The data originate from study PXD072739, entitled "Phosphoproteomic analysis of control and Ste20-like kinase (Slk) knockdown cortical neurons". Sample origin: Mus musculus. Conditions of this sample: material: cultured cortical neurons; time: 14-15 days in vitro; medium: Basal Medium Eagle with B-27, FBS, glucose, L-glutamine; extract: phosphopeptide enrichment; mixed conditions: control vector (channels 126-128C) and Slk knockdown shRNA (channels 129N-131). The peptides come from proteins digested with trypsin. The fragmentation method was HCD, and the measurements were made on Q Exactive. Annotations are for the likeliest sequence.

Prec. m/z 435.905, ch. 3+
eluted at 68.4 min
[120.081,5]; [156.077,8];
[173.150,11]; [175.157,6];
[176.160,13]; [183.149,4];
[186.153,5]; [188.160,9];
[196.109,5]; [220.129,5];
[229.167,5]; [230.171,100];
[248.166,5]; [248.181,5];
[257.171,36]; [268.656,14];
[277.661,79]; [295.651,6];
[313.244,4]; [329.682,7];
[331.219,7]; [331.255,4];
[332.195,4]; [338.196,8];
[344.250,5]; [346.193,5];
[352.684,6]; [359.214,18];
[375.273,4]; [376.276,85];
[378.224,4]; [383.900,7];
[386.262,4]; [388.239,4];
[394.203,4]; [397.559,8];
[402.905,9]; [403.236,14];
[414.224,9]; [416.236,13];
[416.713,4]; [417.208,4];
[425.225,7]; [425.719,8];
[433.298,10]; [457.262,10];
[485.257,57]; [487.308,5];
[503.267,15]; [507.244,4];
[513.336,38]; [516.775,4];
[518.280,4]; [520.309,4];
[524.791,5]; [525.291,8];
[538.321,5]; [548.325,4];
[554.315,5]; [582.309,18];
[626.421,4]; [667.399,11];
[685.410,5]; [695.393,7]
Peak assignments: intact tag at 230.171, y_1 at 376.276, b_3-H3PO4 at 485.257, y_2 at 513.336, y_2^2+ at 257.171, b_1 at 359.214, b_4-H3PO4 at 582.309, b_2 at 416.236, a_1 at 331.219, b_5-H3PO4 at 695.393, y_3 at 626.421, a_2 at 388.239
Possible peptides: {"[TMT6plex]-EGS[Phospho]PLHK[TMT6plex]": "firm, 99%"}
Formula: C49[13C]8H95N12[15N]2O18P
Theoretical neutral mass: 1304.6895 Da
Share of listed intensity explained: 48%
Cleavages seen: 5 of 6
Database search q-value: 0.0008
Neutral mass: 1304.693 Da
Stretches of unproven order: S3-P4